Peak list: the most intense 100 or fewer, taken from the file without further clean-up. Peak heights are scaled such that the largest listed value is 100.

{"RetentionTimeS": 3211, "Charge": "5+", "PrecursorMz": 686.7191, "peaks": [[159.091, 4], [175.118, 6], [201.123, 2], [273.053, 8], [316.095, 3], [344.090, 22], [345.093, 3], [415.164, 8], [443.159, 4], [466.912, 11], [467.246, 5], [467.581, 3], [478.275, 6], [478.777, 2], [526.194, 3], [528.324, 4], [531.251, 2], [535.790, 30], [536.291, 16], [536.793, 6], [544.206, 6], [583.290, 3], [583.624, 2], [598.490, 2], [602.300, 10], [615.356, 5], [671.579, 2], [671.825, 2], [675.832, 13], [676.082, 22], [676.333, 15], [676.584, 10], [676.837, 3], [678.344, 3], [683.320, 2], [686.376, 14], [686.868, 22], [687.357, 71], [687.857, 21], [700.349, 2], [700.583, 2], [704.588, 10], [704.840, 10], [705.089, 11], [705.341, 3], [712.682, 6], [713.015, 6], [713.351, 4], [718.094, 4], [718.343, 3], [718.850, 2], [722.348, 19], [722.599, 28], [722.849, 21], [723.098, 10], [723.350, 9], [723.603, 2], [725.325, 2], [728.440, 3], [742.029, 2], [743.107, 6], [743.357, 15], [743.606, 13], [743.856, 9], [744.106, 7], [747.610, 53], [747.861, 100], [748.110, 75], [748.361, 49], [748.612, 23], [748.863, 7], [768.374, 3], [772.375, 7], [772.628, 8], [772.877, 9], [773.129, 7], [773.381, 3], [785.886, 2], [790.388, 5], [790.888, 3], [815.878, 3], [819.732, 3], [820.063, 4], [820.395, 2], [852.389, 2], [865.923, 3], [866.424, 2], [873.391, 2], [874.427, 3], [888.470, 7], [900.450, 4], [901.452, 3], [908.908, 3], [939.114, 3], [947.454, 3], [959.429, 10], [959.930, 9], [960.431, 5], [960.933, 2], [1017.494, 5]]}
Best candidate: C[Pyro-carbamidomethyl]EAVTADSRPHSPQYPHDGRDDREVWPLR, probability 75%
Measured neutral mass: 3428.559 Da
Identified fragments: 159.091 is imm W | 175.118 is y(1) | 273.053 is b(2) | 316.095 is a(3) | 344.090 is b(3) | 345.093 is b(3) isotope | 415.164 is a(4) | 443.159 is b(4) | 466.912 is y(11)+++ | 467.246 is y(11)+++ isotope | 467.581 is y(11)+++ 2nd isotope | 478.275 is y(7)++ | 478.777 is y(7)++ isotope | 526.194 is b(5)-H2O | 535.790 is y(8)++ | 536.291 is y(8)++ isotope | 536.793 is y(8)++ 2nd isotope | 544.206 is b(5) | 583.290 is y(14)+++ | 583.624 is y(14)+++ isotope | 683.320 is precursor-NH3^5 | 712.682 is y(17)+++ | 713.015 is y(17)+++ isotope | 713.351 is y(17)+++ 2nd isotope | 819.732 is y(20)+++ | 820.063 is y(20)+++ isotope | 820.395 is y(20)+++ 2nd isotope | 865.923 is y(14)-NH3++ | 866.424 is y(14)-NH3++ isotope | 874.427 is y(14)++ | 947.454 is y(15)-NH3++

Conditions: Origin (species): Homo sapiens. Digest: trypsin. For these measurements the instrument was Orbitrap Fusion Lumos.